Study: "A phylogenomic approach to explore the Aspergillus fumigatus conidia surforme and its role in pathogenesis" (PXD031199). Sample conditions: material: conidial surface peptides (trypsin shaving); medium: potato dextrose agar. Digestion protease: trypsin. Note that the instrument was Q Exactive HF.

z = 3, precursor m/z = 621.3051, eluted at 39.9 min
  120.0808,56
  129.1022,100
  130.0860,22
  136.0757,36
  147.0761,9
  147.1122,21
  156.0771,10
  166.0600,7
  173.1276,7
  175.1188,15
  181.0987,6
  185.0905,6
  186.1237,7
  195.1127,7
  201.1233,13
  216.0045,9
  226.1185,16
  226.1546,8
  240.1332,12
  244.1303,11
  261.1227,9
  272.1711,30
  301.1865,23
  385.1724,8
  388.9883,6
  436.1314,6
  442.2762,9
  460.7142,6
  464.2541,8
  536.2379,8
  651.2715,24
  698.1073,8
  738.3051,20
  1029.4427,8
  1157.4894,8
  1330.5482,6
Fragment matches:
* 147.1122 = y1 +K
* 301.1865 = y3 +PG
* 464.2541 = y4 +Y
* 536.2379 = b4
* 651.2715 = b5 +D
* 738.3051 = b6 +S
* 1029.4427 = b9 +FSG
* 1157.4894 = b10 +Q
* 129.1022 = y1-H2O
* 130.0860 = y1-NH3
* 186.1237 = y2-H2O
* 261.1227 = internal YP
* 120.0808 = F immonium
* 136.0757 = Y immonium
Best hit: RTYDDSFSGQKIYPGK
Confidence in the match: confident
PTMs: none | Molecular formula: C83H124N22O27 | Calculated monoisotopic mass: 1860.9006 Da | Precursor error: -3.8 ppm | Intensity explained: 62% | Backbone bonds with an ion: 8 of 15 | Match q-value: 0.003 | Measured neutral mass: 1860.893 Da | Order not fixed by the main ion series: R1-D4, F7-G9, K11-I12, P14-G15